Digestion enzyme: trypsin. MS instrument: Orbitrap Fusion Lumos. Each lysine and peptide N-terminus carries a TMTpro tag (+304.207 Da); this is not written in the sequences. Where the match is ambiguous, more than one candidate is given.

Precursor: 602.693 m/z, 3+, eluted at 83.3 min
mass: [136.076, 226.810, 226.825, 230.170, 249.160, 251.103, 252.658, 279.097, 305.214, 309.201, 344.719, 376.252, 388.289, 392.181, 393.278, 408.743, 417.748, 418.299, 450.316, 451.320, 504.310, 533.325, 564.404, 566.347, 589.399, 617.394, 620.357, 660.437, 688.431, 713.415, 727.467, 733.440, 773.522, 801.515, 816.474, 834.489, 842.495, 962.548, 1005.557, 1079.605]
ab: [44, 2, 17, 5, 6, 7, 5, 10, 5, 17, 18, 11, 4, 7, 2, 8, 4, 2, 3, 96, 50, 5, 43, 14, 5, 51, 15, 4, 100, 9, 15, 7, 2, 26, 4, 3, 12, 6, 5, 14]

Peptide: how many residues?
Residues: 10.

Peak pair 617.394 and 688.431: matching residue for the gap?
Gap 71.037: alanine (A), residue mass 71.037.

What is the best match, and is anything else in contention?
AQLAIYDYIK [confident, 99%]

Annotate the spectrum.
{"immonium Y": 136.076, "internal YD-CO": 251.103, "internal YD": 279.097, "cleaved tag": 305.214, "b1+": 376.252, "internal IYD": 392.181, "y1+": 451.320, "b2+": 504.310, "y2+": 564.404, "a3+": 589.399, "b3+": 617.394, "a4+": 660.437, "b4+": 688.431, "y3+": 727.467, "a5+": 773.522, "b5+": 801.515, "y4+": 842.495, "y5+": 1005.557, "b7+": 1079.605}
Probable second peptide in the scan: IDSITAGMFDK, charge 3, m/z 602.67; its peaks: b2+ 533.325, y2+ 566.347, b3+ 620.357, y3+ 713.415, b4+ 733.440, b5+ 834.489, b7+ 962.548